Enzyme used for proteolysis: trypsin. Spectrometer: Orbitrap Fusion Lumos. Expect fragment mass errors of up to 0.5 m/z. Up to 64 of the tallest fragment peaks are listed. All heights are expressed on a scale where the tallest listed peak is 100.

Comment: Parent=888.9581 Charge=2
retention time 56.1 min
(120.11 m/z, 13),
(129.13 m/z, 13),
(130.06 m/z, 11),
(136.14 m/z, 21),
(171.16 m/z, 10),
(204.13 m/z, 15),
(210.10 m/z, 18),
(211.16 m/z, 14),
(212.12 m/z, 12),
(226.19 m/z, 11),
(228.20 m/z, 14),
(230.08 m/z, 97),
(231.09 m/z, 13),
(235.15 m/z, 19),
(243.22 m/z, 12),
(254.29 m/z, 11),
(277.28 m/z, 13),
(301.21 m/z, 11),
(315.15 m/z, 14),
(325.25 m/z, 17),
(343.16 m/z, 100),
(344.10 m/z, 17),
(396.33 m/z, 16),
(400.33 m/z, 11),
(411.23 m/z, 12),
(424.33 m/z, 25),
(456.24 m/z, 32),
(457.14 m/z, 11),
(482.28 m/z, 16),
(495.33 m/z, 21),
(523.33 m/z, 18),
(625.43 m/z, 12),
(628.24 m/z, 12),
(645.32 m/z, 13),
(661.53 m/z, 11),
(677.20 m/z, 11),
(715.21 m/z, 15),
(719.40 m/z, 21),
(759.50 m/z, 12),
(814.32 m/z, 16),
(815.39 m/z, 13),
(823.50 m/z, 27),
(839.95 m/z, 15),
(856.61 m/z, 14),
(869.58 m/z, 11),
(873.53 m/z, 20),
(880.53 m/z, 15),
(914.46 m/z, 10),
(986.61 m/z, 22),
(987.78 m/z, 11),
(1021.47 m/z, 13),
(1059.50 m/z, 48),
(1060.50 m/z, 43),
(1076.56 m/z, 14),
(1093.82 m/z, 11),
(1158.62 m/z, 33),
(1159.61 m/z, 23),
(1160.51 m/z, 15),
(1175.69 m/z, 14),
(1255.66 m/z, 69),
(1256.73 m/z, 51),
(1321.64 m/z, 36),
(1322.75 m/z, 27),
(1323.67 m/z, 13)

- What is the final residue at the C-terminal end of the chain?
  K, lysine.

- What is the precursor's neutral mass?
  1775.902 Da, calculated as (m/z − 1.00728) × 2.

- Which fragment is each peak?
  y(4)	482.28
y(5) +Y	645.32
y(6) +N	759.50
y(7) +N	873.53
y(8) +W	1059.50
y(9) +V	1158.62
y(10) +Y	1321.64
y(10) 2+	661.53
b(2) +DN	230.08
b(3) +L	343.16
b(4) +L	456.24
y(1)-H2O	129.13
y(2)-H2O	228.20
b(3)-H2O	325.25
a(3)	315.15
immonium Y	136.14
b(4) isotope	457.14
y(9) isotope	1159.61
y(10) isotope	1322.75

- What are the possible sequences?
  DNLLYVWNNYHVVK
Est. probability: 0.99

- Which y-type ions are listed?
  y4, y5, y6, y7, y8, y9 and y10.